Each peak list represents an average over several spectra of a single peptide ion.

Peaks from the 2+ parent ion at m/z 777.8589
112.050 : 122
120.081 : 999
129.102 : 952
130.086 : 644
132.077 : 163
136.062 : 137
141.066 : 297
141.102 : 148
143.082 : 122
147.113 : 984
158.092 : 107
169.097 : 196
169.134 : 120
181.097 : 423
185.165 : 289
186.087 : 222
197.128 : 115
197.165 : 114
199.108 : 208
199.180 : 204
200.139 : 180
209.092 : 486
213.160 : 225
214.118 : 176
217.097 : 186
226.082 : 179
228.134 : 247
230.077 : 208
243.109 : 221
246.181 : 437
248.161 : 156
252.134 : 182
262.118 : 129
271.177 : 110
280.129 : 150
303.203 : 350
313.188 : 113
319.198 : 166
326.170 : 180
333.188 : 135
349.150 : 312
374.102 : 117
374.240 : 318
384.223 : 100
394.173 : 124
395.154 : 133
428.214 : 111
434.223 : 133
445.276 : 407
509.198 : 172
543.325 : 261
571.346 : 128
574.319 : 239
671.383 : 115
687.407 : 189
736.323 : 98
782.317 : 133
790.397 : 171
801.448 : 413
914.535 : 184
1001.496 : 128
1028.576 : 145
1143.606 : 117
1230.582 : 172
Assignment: FNQDM[Oxidation]INELDATK (99%)
Chemical formula: C65H103N17O25S
Bonds covered: 6 of 12
Fragment annotation: [(120.081, "F immonium"), (147.113, "y1"), (129.102, "y1-H2O"), (130.086, "y1-NH3"), (790.397, "y7"), (319.198, "y3"), (248.161, "y2"), (434.223, "y4"), (262.118, "b2")]

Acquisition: Origin (species): Escherichia coli. Spectra were acquired by HCD fragmentation.